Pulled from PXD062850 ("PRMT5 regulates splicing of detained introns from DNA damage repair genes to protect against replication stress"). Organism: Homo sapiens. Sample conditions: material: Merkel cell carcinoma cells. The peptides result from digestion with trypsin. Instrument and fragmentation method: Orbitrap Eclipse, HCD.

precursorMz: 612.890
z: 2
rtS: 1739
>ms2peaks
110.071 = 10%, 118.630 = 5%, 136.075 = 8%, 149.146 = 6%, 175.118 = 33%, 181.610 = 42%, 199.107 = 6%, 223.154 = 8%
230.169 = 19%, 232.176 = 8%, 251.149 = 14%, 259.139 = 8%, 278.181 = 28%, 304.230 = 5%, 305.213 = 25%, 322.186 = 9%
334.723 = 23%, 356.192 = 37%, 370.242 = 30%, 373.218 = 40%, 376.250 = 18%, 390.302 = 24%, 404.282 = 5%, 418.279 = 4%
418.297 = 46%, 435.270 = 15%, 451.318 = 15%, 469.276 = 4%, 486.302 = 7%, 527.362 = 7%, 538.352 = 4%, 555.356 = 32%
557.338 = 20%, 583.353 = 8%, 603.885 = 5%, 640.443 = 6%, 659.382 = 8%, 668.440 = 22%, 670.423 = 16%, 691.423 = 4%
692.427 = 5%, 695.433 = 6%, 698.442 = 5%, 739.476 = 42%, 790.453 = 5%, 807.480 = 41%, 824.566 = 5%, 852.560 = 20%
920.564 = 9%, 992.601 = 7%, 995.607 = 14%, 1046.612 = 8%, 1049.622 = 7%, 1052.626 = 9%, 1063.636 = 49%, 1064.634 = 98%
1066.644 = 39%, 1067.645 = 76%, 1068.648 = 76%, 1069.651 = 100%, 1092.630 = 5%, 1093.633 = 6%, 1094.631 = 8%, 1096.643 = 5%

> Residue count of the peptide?
Its length is 8 residues.

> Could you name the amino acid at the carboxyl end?
Arginine, i.e. R.

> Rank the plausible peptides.
[TMTpro]-LHLAIPTR
Probability: 0.99
Not ruled out: none

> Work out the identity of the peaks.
[(175.12, "y1"), (373.22, "y3"), (486.30, "y4"), (557.34, "y5"), (670.42, "y6"), (807.48, "y7"), (418.30, "b1"), (555.36, "b2"), (668.44, "b3"), (739.48, "b4"), (370.24, "b4²⁺"), (852.56, "b5"), (259.14, "y2-NH3"), (356.19, "y3-NH3"), (469.28, "y4-NH3"), (790.45, "y7-NH3"), (390.30, "a1"), (527.36, "a2"), (640.44, "a3"), (824.57, "a5"), (603.89, "precursor-H2O²⁺"), (322.19, "int HLA"), (435.27, "int HLAI"), (110.07, "imm H"), (305.21, "cleaved tag")]

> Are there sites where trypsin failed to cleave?
Zero missed sites.

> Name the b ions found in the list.
b1, b2, b3, b4 and b5.

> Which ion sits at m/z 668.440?
The identity of the m/z 668.440 peak is b3: the first 3 residues (LHL), charge 1+.

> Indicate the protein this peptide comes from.
GTP-binding protein 4 (GTPBP4, Q9BZE4), residues 360 to 367.